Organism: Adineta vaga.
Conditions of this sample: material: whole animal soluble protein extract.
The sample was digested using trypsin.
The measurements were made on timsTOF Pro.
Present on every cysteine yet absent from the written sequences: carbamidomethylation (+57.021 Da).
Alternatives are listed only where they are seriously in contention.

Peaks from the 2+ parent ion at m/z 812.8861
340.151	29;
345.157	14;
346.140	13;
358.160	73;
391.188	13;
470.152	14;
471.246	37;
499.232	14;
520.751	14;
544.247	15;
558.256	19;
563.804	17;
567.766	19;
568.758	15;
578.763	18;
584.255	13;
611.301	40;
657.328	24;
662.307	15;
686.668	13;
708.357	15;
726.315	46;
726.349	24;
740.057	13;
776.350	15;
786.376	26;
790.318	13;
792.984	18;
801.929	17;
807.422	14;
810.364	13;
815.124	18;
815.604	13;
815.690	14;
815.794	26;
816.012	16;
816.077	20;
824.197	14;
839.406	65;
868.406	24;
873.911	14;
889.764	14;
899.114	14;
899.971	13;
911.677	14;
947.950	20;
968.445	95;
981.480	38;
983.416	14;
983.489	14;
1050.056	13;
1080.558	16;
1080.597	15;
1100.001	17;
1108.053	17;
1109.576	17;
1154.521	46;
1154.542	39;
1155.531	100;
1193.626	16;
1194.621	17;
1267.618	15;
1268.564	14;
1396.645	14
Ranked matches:
  EVEIWEIDLYCR (near certain, 99%)
Molecular formula: C73H109N17O23S; Calculated monoisotopic mass: 1623.7603 Da; Precursor mass error: -1.6 ppm; Explained intensity: 37%; Cleavages seen: 7 of 11; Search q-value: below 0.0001; Order not fixed by the main ion series: E1-V2, L9-R12
What each peak is:
340.151	29 "b3-H2O";
345.157	14 "unknown";
346.140	13 "unknown";
358.160	73 "b3";
391.188	13 "unknown";
470.152	14 "unknown";
471.246	37 "b4";
499.232	14 "unknown";
520.751	14 "unknown";
544.247	15 "unknown";
558.256	19 "internal EIWE";
563.804	17 "unknown";
567.766	19 "unknown";
568.758	15 "y8-H2O^2";
578.763	18 "unknown";
584.255	13 "unknown";
611.301	40 "y4";
657.328	24 "b5";
662.307	15 "unknown";
686.668	13 "unknown";
708.357	15 "unknown";
726.315	46 "y5";
726.349	24 "unknown";
740.057	13 "unknown";
776.350	15 "unknown";
786.376	26 "b6";
790.318	13 "unknown";
792.984	18 "unknown";
801.929	17 "unknown";
807.422	14 "unknown";
810.364	13 "unknown";
815.124	18 "unknown";
815.604	13 "unknown";
815.690	14 "unknown";
815.794	26 "unknown";
816.012	16 "unknown";
816.077	20 "unknown";
824.197	14 "unknown";
839.406	65 "y6";
868.406	24 "unknown";
873.911	14 "unknown";
889.764	14 "unknown";
899.114	14 "unknown";
899.971	13 "unknown";
911.677	14 "unknown";
947.950	20 "unknown";
968.445	95 "y7";
981.480	38 "unknown";
983.416	14 "unknown";
983.489	14 "unknown";
1050.056	13 "unknown";
1080.558	16 "unknown";
1080.597	15 "unknown";
1100.001	17 "unknown";
1108.053	17 "unknown";
1109.576	17 "unknown";
1154.521	46 "y8";
1154.542	39 "unknown";
1155.531	100 "unknown";
1193.626	16 "unknown";
1194.621	17 "unknown";
1267.618	15 "y9";
1268.564	14 "unknown";
1396.645	14 "y10"